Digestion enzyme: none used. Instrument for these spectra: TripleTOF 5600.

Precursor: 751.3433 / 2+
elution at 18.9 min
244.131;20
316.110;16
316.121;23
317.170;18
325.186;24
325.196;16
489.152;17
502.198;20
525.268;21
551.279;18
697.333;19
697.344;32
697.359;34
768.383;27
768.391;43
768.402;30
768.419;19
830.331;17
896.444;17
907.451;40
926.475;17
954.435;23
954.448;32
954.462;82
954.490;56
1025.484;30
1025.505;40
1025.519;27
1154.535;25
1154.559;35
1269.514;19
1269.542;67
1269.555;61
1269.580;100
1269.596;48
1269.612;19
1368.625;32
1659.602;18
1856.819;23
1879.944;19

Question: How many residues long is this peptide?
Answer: It has 13 residues.

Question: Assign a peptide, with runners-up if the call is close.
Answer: KDPVQEAWAEDVD
Reliability: almost certain
Alternative assignments: n/a

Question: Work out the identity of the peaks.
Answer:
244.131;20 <b2>
316.110;16 <n/a>
316.121;23 <n/a>
317.170;18 <n/a>
325.186;24 <internal-PVQ>
325.196;16 <n/a>
489.152;17 <n/a>
502.198;20 <internal-WAED>
525.268;21 <internal-PVQEA>
551.279;18 <b5-NH3>
697.333;19 <n/a>
697.344;32 <n/a>
697.359;34 <b6>
768.383;27 <n/a>
768.391;43 <b7>
768.402;30 <n/a>
768.419;19 <n/a>
830.331;17 <n/a>
896.444;17 <n/a>
907.451;40 <n/a>
926.475;17 <a8>
954.435;23 <n/a>
954.448;32 <n/a>
954.462;82 <b8>
954.490;56 <n/a>
1025.484;30 <n/a>
1025.505;40 <b9>
1025.519;27 <n/a>
1154.535;25 <n/a>
1154.559;35 <b10>
1269.514;19 <n/a>
1269.542;67 <n/a>
1269.555;61 <n/a>
1269.580;100 <b11>
1269.596;48 <n/a>
1269.612;19 <n/a>
1368.625;32 <b12>
1659.602;18 <n/a>
1856.819;23 <n/a>
1879.944;19 <n/a>

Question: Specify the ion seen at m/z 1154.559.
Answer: The identity of the m/z 1154.559 peak is b10: the first 10 residues (KDPVQEAWAE), charge 1+.

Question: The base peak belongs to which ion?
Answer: At m/z 1269.580: b11, corresponding to the first 11 residues (KDPVQEAWAED), charge 1+.

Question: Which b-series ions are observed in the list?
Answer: b2, b6, b7, b8, b9, b10, b11 and b12.